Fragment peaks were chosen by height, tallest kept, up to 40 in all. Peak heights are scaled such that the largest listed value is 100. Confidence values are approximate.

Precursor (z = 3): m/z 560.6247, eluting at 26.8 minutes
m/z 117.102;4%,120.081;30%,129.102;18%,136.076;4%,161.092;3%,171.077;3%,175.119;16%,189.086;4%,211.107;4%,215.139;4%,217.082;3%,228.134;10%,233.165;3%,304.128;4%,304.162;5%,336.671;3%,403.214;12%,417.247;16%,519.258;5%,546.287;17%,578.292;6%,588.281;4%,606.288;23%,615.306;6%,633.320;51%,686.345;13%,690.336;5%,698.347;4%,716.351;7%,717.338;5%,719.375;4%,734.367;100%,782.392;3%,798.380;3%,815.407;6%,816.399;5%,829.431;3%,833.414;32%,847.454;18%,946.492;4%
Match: VQSKGDAFITSEIER
P(correct): 0.99
Modified residues: none
Elemental formula: C72H118N20O26
Mass error: -0.2 ppm
Bond coverage: 10 of 14
Protein match: protein disulfide-isomerase (pdam_00007731, A0A3M6V013)
Residues: 281-295
Neutral mass: 1678.852 Da
Order taken from the database: V1-Q2, S3-D6
Peak assignments:
  734.367 y6
  633.320 y5
  833.414 b8
  120.081 Imm-F
  847.454 y7
  546.287 y4
  417.247 y3
  175.119 y1
  686.345 b7
  228.134 b2
  716.351 y6-H2O
  815.407 b8-H2O
  615.306 b6
  717.338 y6-NH3
  304.162 y2
  215.139 int(IT)
  189.086 int(TS)
  211.107 b2-NH3
  946.492 b9
  161.092 int(TS-CO)
  829.431 y7-H2O
  782.392 y14-NH3^2
  217.082 int(SE)
  171.077 int(TS-H2O)

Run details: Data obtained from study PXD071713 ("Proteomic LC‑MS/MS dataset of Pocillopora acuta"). Species sampled: Pocillopora acuta. Conditions of this sample: material: whole larvae (pool of 10); time: planula larva. Protein digestion was performed with trypsin. Spectra were recorded on Q Exactive HF using HCD fragmentation.